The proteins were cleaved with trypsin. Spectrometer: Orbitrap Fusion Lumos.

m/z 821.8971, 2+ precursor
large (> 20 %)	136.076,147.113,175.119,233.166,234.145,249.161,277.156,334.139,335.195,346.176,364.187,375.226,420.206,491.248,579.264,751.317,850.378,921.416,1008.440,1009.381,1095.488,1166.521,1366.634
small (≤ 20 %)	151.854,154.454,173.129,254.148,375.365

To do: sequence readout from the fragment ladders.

In neutral form, the 2+ precursor at m/z 821.8971 has a mass of 1641.780 Da.

y ions: C-terminus first, starting mass water plus a proton (19.018):
y1 147.113: +128.095 = K
y2 234.145: +87.032 = S
y3 335.195: +101.050 = T
y5 579.264: +244.069 = possibly D + E, or M(+15.99) + P
y7 751.317: +172.053 = possibly D + G
y8 850.378: +99.061 = V
y9 921.416: +71.038 = A
y10 1008.440: +87.024 = S
y11 1095.488: +87.048 = S
y12 1166.521: +71.033 = A
y14 1366.634: +200.113 = possibly L/I + S, or T + V
From: last y ion; to: whole peptide (MH+); difference: 276.15 = possibly L/I + Y

b ions: N-terminus first, starting mass one proton (1.007):
b2 277.156: +276.149 = possibly L/I + Y
b3 364.187: +87.031 = S

Between the cleavages of b 364.187 and y 1166.521, by the precursor mass: 113.09 = L/I

Combined: <276.149>SLASSAV<172.053><244.069>TSK. These steps give only the mass of each gap. Each L may be isoleucine.

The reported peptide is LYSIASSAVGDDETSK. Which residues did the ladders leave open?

The gap of 276.149 is LY, calculated 276.147.
The gap of 172.053 is GD, calculated 172.048.
The gap of 244.069 is DE, calculated 244.070.
The peptide's calculated mass is 1641.773 Da.

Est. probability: 99%
Identified fragments:
- 136.076: Imm-Y
- 147.113: y1+
- 234.145: y2+
- 249.161: a2+
- 277.156: b2+
- 335.195: y3+
- 346.176: b3-H2O+
- 364.187: b3+
- 579.264: y5+
- 751.317: y7+
- 850.378: y8+
- 921.416: y9+
- 1008.440: y10+
- 1095.488: y11+
- 1166.521: y12+
- 1366.634: y14+